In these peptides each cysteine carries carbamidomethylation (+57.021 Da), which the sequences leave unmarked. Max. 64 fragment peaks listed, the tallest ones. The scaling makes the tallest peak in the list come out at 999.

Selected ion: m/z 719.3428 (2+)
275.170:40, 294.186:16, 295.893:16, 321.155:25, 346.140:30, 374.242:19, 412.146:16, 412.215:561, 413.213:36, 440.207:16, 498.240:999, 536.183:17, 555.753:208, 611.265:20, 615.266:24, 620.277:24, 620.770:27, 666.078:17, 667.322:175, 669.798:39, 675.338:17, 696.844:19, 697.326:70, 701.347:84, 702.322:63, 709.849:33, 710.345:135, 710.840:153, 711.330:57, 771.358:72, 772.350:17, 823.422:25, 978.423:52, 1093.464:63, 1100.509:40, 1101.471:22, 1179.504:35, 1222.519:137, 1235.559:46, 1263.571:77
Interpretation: VVEDGDRPMTYR
Posterior probability: 99%
Modified residues: none; Precursor error: -0.5 ppm; Matched intensity: 78%; Species: Myxococcus xanthus; Stretches of unproven order: G5-D6, P8-T10
Ions assigned:
275.170:40 unknown, 294.186:16 unknown, 295.893:16 unknown, 321.155:25 y2-17, 346.140:30 unknown, 374.242:19 unknown, 412.146:16 unknown, 412.215:561 y6^2, 413.213:36 unknown, 440.207:16 unknown, 498.240:999 y8^2, 536.183:17 unknown, 555.753:208 y9^2, 611.265:20 y10-18^2, 615.266:24 b6, 620.277:24 y10^2, 620.770:27 unknown, 666.078:17 unknown, 667.322:175 y5, 669.798:39 y11^2, 675.338:17 unknown, 696.844:19 unknown, 697.326:70 unknown, 701.347:84 unknown, 702.322:63 unknown, 709.849:33 unknown, 710.345:135 precursor-18^2, 710.840:153 precursor-17^2, 711.330:57 unknown, 771.358:72 b7, 772.350:17 unknown, 823.422:25 y6, 978.423:52 unknown, 1093.464:63 y9-17, 1100.509:40 b10, 1101.471:22 unknown, 1179.504:35 unknown, 1222.519:137 y10-17, 1235.559:46 unknown, 1263.571:77 b11

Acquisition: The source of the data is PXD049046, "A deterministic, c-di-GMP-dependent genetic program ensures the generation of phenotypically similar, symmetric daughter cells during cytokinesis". The sample material stems from Myxococcus xanthus. Sample conditions: material: cells; treatment: biotin 100 µM and cephalexin 35 µg/ml; time: 4 h; medium: 1% CTT liquid medium; extract: streptavidin enrichment of biotinylated proteins, on-bead tryptic digest. The proteins were cleaved with trypsin. The peptide ions were fragmented by HCD; the mass spectrometer was Orbitrap Exploris 480.